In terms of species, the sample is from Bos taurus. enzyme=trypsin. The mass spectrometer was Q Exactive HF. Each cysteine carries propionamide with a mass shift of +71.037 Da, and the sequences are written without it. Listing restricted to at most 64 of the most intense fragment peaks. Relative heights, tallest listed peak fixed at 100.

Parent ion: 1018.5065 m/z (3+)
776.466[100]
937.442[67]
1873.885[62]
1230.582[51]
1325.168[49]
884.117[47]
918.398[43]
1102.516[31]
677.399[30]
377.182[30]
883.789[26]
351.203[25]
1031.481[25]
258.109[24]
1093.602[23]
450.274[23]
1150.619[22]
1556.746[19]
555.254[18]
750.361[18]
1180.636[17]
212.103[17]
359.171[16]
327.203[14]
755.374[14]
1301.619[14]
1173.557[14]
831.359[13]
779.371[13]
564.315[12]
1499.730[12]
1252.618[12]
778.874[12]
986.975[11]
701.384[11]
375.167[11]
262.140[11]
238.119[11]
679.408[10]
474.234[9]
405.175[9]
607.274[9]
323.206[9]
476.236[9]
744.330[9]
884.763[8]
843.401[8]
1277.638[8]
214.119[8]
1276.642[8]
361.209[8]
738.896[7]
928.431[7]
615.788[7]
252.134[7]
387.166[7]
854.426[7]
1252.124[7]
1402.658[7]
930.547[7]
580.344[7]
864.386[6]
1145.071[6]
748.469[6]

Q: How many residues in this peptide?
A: A total of 31 residues.

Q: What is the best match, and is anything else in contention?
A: EAGFPPGVVNIVPGYGPTAGAAISSHMDVDK
How sure: secure

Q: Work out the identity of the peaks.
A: {"internal VN": 214.119, "internal PPG": 252.134, "b3": 258.109, "y2": 262.140, "internal VNI": 327.203, "internal PPGV": 351.203, "y3": 361.209, "internal PGYG": 375.167, "a4": 377.182, "b4-H2O": 387.166, "b4": 405.175, "internal PPGVV": 450.274, "y4": 476.236, "internal PPGVVN": 564.315, "internal PGVVNI": 580.344, "y5": 607.274, "y12²⁺": 615.788, "y6": 744.330, "y15²⁺": 750.361, "b8": 755.374, "y16²⁺": 778.874, "y16²⁺ isotope": 779.371, "y7": 831.359, "y8": 918.398, "y19-H2O²⁺": 928.431, "y19²⁺": 937.442, "y20²⁺": 986.975, "y9": 1031.481, "y10": 1102.516, "y11": 1173.557, "b12": 1180.636, "y12": 1230.582, "y26²⁺": 1276.642, "y13": 1301.619, "y27²⁺": 1325.168, "y14": 1402.658, "y15": 1499.730, "y16": 1556.746, "y19": 1873.885}

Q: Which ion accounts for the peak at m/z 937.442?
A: The annotation at m/z 937.442 is y19²⁺, which stands for the last 19 residues (PGYGPTAGAAISSHMDVDK), charge 2+.

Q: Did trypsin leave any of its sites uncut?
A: No missed cleavages.

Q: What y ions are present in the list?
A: y2, y3, y4, y5, y6, y7, y8, y9, y10, y11, y12, y13, y14, y15, y16, y19, y20, y26 and y27.